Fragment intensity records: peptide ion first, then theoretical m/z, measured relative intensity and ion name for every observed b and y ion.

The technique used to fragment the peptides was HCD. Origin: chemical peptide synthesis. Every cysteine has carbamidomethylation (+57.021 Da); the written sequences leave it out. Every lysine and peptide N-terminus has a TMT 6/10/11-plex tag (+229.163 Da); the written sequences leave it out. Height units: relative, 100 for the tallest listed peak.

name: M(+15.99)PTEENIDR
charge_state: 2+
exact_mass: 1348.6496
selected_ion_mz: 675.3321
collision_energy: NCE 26
msms:
- MZ: 175.12
  rel: 100
  label: "y1"
- MZ: 290.15
  rel: 2
  label: "y2"
- MZ: 377.21
  rel: 71
  label: "b1"
- MZ: 403.23
  rel: 2
  label: "y3"
- MZ: 517.27
  rel: 27
  label: "y4"
- MZ: 575.31
  rel: 2
  label: "b3"
- MZ: 646.32
  rel: 22
  label: "y5"
- MZ: 704.35
  rel: 18
  label: "b4"
- MZ: 775.36
  rel: 5
  label: "y6"
- MZ: 833.39
  rel: 18
  label: "b5"
- MZ: 876.41
  rel: 3
  label: "y7"
- MZ: 947.43
  rel: 11
  label: "b6"
- MZ: 973.46
  rel: 90
  label: "y8"
- MZ: 1060.52
  rel: 7
  label: "b7"
- MZ: 1175.55
  rel: 63
  label: "b8"

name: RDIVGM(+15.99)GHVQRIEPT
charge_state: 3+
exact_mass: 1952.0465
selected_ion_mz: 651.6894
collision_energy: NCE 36
msms:
- MZ: 120.07
  rel: 9
  label: "y1"
- MZ: 217.12
  rel: 100
  label: "y2"
- MZ: 251.15
  rel: 41
  label: "b2++"
- MZ: 307.69
  rel: 6
  label: "b3++"
- MZ: 357.23
  rel: 9
  label: "b4++"
- MZ: 385.74
  rel: 15
  label: "b5++"
- MZ: 386.27
  rel: 3
  label: "b1"
- MZ: 459.26
  rel: 9
  label: "b6++"
- MZ: 487.77
  rel: 3
  label: "b7++"
- MZ: 490.27
  rel: 9
  label: "y8++"
- MZ: 501.30
  rel: 12
  label: "b2"
- MZ: 518.78
  rel: 3
  label: "y9++"
- MZ: 556.30
  rel: 24
  label: "b8++"
- MZ: 605.83
  rel: 9
  label: "b9++"
- MZ: 614.38
  rel: 3
  label: "b3"
- MZ: 615.35
  rel: 12
  label: "y5"
- MZ: 669.86
  rel: 6
  label: "b10++"
- MZ: 713.45
  rel: 6
  label: "b4"
- MZ: 743.40
  rel: 35
  label: "y6"
- MZ: 747.91
  rel: 6
  label: "b11++"
- MZ: 770.47
  rel: 6
  label: "b5"
- MZ: 842.47
  rel: 47
  label: "y7"
- MZ: 868.98
  rel: 18
  label: "b13++"
- MZ: 974.53
  rel: 3
  label: "b7"
- MZ: 979.53
  rel: 6
  label: "y8"
- MZ: 1036.55
  rel: 12
  label: "y9"

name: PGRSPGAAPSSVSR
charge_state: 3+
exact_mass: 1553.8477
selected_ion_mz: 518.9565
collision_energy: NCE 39
msms:
- MZ: 175.12
  rel: 59
  label: "y1"
- MZ: 262.15
  rel: 6
  label: "y2"
- MZ: 270.68
  rel: 47
  label: "b3++"
- MZ: 314.19
  rel: 20
  label: "b4++"
- MZ: 316.67
  rel: 45
  label: "y6++"
- MZ: 361.22
  rel: 4
  label: "y3"
- MZ: 384.24
  rel: 4
  label: "b2"
- MZ: 391.23
  rel: 8
  label: "b6++"
- MZ: 426.75
  rel: 19
  label: "b7++"
- MZ: 462.27
  rel: 31
  label: "b8++"
- MZ: 464.75
  rel: 7
  label: "y10++"
- MZ: 510.79
  rel: 9
  label: "b9++"
- MZ: 535.28
  rel: 33
  label: "y5"
- MZ: 554.31
  rel: 26
  label: "b10++"
- MZ: 597.83
  rel: 77
  label: "b11++"
- MZ: 614.82
  rel: 3
  label: "y13++"
- MZ: 632.34
  rel: 100
  label: "y6"
- MZ: 647.36
  rel: 19
  label: "b12++"
- MZ: 690.88
  rel: 40
  label: "b13++"
- MZ: 703.37
  rel: 21
  label: "y7"
- MZ: 774.41
  rel: 10
  label: "y8"
- MZ: 831.43
  rel: 9
  label: "y9"
- MZ: 852.49
  rel: 6
  label: "b7"
- MZ: 923.53
  rel: 9
  label: "b8"
- MZ: 928.48
  rel: 31
  label: "y10"
- MZ: 1015.52
  rel: 14
  label: "y11"